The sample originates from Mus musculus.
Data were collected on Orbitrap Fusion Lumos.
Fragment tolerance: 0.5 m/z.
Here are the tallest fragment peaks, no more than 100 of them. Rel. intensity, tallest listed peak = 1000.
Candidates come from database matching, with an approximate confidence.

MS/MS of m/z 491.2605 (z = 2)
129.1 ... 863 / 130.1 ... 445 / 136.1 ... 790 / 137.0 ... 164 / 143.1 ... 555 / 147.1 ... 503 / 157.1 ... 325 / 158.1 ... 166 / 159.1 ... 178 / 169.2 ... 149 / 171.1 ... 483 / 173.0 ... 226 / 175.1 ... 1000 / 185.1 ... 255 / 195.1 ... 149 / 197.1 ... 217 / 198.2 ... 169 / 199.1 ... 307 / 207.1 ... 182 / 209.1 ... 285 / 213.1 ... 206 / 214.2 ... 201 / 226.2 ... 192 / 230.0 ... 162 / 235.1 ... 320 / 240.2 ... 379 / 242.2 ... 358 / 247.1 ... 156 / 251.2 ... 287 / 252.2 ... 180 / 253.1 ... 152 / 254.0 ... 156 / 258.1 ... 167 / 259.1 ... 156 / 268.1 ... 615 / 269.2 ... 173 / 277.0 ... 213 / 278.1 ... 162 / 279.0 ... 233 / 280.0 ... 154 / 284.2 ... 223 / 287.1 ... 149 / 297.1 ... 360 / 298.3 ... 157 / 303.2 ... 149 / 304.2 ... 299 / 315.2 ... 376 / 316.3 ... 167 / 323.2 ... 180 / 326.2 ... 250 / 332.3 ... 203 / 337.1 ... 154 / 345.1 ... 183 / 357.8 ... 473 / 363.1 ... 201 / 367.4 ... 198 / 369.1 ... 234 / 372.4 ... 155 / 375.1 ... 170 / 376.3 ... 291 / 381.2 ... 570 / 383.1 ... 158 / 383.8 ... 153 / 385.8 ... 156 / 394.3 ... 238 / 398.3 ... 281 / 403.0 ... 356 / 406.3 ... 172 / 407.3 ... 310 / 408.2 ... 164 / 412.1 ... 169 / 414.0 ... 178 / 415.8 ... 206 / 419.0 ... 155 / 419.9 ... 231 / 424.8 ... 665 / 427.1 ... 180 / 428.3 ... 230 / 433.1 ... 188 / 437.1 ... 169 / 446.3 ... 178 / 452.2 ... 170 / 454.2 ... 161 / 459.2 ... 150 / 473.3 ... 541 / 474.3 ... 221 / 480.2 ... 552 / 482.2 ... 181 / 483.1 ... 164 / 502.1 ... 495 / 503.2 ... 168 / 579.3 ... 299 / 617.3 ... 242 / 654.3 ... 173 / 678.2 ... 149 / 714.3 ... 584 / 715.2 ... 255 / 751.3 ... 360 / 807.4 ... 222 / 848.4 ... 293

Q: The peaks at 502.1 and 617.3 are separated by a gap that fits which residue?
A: The separation is 115.2, consistent with aspartate (D) at residue mass 115.0.

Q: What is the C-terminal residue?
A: Arginine, i.e. R.

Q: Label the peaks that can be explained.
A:
  175.1 y(1) +R
  304.2 y(2) +E
  502.1 y(4) +VV
  617.3 y(5) +D
  714.3 y(6) +P
  357.8 y(6)^2
  268.1 b(2) +[-17.0265]-QR
  480.2 b(4) +PD
  579.3 b(5) +V
  678.2 b(6) +V
  807.4 b(7) +E
  157.1 y(1)-H2O
  287.1 y(2)-NH3
  251.2 b(2)-NH3
  240.2 a(2)
  337.1 a(3)
  482.2 p-H2O^2
  503.2 y(4) isotope
  715.2 y(6) isotope

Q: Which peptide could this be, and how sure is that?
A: [-17.0265]-QRPDVVER
Confidence: very strong, 99%
Runners-up: none

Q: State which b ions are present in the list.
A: b2, b4, b5, b6 and b7.

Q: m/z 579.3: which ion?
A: You are looking at b(5) at m/z 579.3, which corresponds to the first 5 residues (QRPDV), charge 1+.

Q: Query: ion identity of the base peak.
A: The signal at m/z 175.1 is annotated y(1): the last residue (R), charge 1+.